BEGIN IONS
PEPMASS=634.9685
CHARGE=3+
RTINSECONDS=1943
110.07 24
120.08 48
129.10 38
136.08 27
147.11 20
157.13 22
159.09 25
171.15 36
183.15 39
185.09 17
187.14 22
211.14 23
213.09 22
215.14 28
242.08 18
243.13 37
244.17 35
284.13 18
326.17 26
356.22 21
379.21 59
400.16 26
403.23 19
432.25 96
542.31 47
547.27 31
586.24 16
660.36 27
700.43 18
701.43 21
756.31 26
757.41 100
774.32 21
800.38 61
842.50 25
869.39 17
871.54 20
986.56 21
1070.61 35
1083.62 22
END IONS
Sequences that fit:
  FDHWSTLGSDPLDPTSK 99%
Formula: C85H123N21O29 | Calculated monoisotopic mass: 1901.8796 Da | Error: +2.2 ppm | Explained intensity: 58% | Backbone bonds with an ion: 8 of 16 | Source protein: Elongation factor 2 (EFT1, P32324) | Position in protein: 798-814 | Protein's organism: Saccharomyces cerevisiae | Precursor neutral mass: 1901.884 Da | Residues the ladder does not order: F1-H3, S5-T6, L7-D10, P14-S16
Marked peaks: 110.07 [immonium H], 120.08 [immonium F], 129.10 [y1-H2O], 147.11 [y1], 183.15 [int PL-CO], 185.09 [int DP-CO], 187.14 [int TL-CO], 211.14 [int PL], 213.09 [int DP], 215.14 [int TL], 326.17 [int DPL], 379.21 [y7++], 400.16 [b3], 432.25 [y4], 547.27 [y5], 586.24 [b4], 660.36 [y6], 756.31 [b6-H2O], 757.41 [y7], 774.32 [b6], 869.39 [b7-H2O]

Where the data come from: The sample originates from Saccharomyces cerevisiae. Cleavage enzyme: trypsin. Instrument: Q Exactive HF; fragmentation: HCD.